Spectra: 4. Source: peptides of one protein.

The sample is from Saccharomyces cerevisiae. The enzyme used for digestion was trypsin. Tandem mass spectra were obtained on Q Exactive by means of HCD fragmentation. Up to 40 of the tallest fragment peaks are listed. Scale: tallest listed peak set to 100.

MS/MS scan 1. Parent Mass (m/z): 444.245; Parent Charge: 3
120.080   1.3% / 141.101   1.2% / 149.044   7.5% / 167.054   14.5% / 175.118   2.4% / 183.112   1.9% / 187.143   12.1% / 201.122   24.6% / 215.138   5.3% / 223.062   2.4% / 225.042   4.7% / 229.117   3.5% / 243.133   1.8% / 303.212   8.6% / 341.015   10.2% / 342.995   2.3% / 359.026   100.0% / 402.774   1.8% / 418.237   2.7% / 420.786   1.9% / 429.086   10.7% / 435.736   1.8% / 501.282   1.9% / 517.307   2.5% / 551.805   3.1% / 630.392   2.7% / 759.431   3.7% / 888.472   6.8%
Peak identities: 175.118 -> y1, 201.122 -> a2, 229.117 -> b2, 303.212 -> y2, 418.237 -> y3, 435.736 -> y7-18^2, 501.282 -> y8^2, 517.307 -> y4, 551.805 -> y9^2, 630.392 -> y5, 759.431 -> y6, 888.472 -> y7
Candidate sequences:
1) DLTLEELVDKR, confident, 99%

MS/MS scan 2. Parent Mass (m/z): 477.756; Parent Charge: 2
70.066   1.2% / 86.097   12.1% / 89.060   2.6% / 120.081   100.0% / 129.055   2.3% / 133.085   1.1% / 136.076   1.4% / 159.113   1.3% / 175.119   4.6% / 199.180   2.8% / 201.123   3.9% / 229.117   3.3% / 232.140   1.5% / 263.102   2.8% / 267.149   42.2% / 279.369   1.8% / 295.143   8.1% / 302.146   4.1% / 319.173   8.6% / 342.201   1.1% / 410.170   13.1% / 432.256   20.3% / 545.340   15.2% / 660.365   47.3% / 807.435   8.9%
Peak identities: 86.097 -> Imm-L/I, 120.081 -> Imm-F, 175.119 -> y1, 201.123 -> IS internal, 229.117 -> DI internal, 232.140 -> y2, 263.102 -> FD internal, 267.149 -> a2, 295.143 -> b2, 302.146 -> y3-17, 319.173 -> y3, 342.201 -> DII internal, 410.170 -> b3, 432.256 -> y4, 545.340 -> y5, 660.365 -> y6, 807.435 -> y7
Candidate sequences:
1) FFDIISGR, confident, 99%

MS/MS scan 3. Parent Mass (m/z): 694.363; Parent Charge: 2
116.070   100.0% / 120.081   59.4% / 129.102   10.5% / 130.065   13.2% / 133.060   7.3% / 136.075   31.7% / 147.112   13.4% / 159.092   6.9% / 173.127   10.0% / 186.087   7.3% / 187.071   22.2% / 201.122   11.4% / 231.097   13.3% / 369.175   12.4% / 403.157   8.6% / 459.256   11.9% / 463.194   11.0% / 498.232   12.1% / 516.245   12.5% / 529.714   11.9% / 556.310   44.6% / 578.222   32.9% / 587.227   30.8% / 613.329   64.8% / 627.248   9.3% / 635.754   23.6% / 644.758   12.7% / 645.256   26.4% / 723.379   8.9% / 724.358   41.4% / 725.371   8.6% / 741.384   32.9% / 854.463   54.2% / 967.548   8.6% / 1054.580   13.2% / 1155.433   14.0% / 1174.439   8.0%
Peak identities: 120.081 -> Imm-F, 129.102 -> y1-18, 147.112 -> y1, 173.127 -> SL-28 internal, 186.087 -> QG internal, 187.071 -> b2, 201.122 -> SL internal, 403.157 -> b4-18, 459.256 -> y5, 516.245 -> b5-18, 556.310 -> y6, 613.329 -> y7, 723.379 -> y8-18, 724.358 -> y8-17, 741.384 -> y8, 854.463 -> y9, 967.548 -> y10, 1054.580 -> y11
Candidate sequences:
1) EGFSLIQGPPGTGK, confident, 99%

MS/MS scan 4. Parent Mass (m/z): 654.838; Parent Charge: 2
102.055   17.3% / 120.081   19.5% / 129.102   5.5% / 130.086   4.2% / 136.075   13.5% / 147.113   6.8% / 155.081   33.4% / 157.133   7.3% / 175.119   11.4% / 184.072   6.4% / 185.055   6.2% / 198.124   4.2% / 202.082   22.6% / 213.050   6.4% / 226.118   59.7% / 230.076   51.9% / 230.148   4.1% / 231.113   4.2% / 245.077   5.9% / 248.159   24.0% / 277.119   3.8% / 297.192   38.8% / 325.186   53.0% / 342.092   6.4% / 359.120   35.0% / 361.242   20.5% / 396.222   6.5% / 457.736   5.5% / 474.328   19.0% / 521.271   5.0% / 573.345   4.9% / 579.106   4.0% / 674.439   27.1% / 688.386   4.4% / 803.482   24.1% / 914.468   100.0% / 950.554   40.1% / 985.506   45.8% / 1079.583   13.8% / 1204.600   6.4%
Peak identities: 102.055 -> Imm-E, 120.081 -> Imm-F, 129.102 -> y1-18, 130.086 -> y1-17, 147.113 -> y1, 202.082 -> a2, 213.050 -> b2-17, 230.076 -> b2, 230.148 -> y2-18, 245.077 -> DE internal, 248.159 -> y2, 277.119 -> EF internal, 342.092 -> b3-17, 359.120 -> b3, 361.242 -> y3, 474.328 -> y4, 674.439 -> y6, 803.482 -> y7, 950.554 -> y8, 1079.583 -> y9
Candidate sequences:
1) NDEFETVLLTK, confident, 99%

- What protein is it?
  Helicase SEN1 (SEN1, Q00416).